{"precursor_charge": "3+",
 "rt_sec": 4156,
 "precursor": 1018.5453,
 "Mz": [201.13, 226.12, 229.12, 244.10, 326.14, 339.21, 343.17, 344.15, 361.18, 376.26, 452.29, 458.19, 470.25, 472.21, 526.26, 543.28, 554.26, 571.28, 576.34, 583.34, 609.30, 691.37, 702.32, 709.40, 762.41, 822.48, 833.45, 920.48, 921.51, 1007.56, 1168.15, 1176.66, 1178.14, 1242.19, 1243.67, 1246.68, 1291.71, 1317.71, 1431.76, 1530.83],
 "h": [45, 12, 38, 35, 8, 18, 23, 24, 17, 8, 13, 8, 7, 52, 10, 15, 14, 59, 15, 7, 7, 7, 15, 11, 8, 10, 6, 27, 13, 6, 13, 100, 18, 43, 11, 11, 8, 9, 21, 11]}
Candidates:
#1 DLDQVMPQLIQELVNANLVSAADAETKK	0.99
Modified residues: none; Error: +12.8 ppm; Share of listed intensity explained: 87%; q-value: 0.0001; Observed mass: 3052.614 Da
Fragment annotation: y22^2 at 1176.66; b5 at 571.28; b4 at 472.21; a2 at 201.13; y23^2 at 1242.19; b2 at 229.12; int. DQ at 244.10; y9 at 920.48; b3 at 344.15; int. DQV at 343.17; y14 at 1431.76; int. PQL at 339.21; b6 at 702.32; a5 at 543.28; y5 at 576.34; b5-17 at 554.26; int. PQLI at 452.29; y22-17^2 at 1168.15; int. PQ at 226.12; y12 at 1246.68; int. PQLIQE at 709.40; y15 at 1530.83; y13 at 1317.71; y24^2 at 1291.71; y3 at 376.26; b3-18 at 326.14; y7 at 762.41; y6 at 691.37; int. MPQL at 470.25; y8 at 833.45; y19^2 at 1007.56

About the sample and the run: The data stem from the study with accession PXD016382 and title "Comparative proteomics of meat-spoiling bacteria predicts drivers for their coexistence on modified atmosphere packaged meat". Conditions of this sample: material: bacterial cells; medium: meat simulation medium; time: exponential growth phase. Proteins were cut into peptides with trypsin. MS/MS on Q Exactive HF-X, fragmentation by HCD.